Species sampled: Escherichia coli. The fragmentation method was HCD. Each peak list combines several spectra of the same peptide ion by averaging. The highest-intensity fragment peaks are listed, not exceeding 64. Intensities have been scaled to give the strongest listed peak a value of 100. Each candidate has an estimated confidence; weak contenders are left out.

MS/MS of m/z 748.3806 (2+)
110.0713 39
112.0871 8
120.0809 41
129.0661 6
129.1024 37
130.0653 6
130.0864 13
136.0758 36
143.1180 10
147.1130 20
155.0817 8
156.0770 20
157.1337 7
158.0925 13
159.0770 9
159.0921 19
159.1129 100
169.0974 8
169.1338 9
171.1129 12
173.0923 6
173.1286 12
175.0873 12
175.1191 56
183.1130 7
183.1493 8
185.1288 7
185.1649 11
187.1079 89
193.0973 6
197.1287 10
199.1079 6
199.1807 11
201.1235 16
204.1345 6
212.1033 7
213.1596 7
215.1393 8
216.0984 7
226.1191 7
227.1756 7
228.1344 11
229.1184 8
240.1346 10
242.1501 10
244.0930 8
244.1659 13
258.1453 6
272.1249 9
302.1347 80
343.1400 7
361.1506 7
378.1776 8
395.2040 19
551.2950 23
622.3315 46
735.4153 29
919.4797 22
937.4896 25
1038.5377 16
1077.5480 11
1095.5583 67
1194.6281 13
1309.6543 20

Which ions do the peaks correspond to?
y1 at 175.1191, y3 at 395.2040, y5 at 551.2950, y6 at 622.3315, y7 at 735.4153, y8 at 937.4896, y9 at 1038.5377, y10 at 1095.5583, y11 at 1194.6281, y12 at 1309.6543, b2 at 187.1079, b3 at 302.1347, y1-NH3 at 158.0925, y3-NH3 at 378.1776, y10-H2O at 1077.5480, b2-H2O at 169.0974, a2 at 159.1129, internal AG at 129.0661, internal IA-CO at 157.1337, internal GT at 159.0770, internal IA at 185.1288, internal AGV at 228.1344, internal VGT-H2O at 240.1346, internal IAG at 242.1501, internal VGT at 258.1453, internal DVG at 272.1249, internal GTW(ox)-H2O at 343.1400, internal GTW(ox) at 361.1506, R-NH3 immonium at 112.0871, Y immonium at 136.0758, W immonium at 159.0921

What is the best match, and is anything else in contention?
SVDVGTW(ox)IAGVGYR (0.99)

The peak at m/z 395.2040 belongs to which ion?
Assignment for m/z 395.2040: y3, i.e. the last 3 residues (GYR), charge 1+.

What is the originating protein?
Outer membrane protein X (ompX, P0A917), residues 157 to 170.

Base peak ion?
m/z 159.1129: a2, the first 2 residues (SV), charge 1+, minus CO.